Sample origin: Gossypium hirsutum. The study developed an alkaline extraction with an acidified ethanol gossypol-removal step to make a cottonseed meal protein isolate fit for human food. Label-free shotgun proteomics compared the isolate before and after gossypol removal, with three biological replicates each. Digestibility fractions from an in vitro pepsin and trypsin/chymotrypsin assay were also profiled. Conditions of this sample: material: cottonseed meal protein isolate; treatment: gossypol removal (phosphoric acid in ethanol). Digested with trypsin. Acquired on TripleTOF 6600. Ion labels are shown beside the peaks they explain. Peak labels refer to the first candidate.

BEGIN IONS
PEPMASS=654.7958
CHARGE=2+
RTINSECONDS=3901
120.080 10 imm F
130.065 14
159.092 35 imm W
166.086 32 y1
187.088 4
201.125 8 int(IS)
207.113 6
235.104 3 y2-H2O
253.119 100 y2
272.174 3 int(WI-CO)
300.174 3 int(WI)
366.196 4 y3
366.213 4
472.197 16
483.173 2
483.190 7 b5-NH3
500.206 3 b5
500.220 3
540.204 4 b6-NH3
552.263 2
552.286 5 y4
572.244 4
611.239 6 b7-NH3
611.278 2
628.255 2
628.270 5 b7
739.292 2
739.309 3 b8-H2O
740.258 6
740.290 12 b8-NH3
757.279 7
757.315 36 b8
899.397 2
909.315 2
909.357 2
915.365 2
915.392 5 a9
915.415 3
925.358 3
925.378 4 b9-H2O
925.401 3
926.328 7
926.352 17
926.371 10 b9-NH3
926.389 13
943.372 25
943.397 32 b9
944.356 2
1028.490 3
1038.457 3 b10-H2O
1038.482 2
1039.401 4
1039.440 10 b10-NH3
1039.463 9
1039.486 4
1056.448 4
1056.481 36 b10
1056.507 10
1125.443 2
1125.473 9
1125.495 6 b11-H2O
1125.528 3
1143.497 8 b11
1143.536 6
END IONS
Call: QAGNEGAEWISF - 99%
Chemical formula: C58H81N15O20
Theoretical neutral mass: 1307.5782 Da
Share of listed intensity explained: 65%
Bond coverage: 6 of 11
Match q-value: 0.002
Neutral mass: 1307.577 Da
Cleavage: one end was not made by the enzyme
Order taken from the database: Q1-E5, G6-A7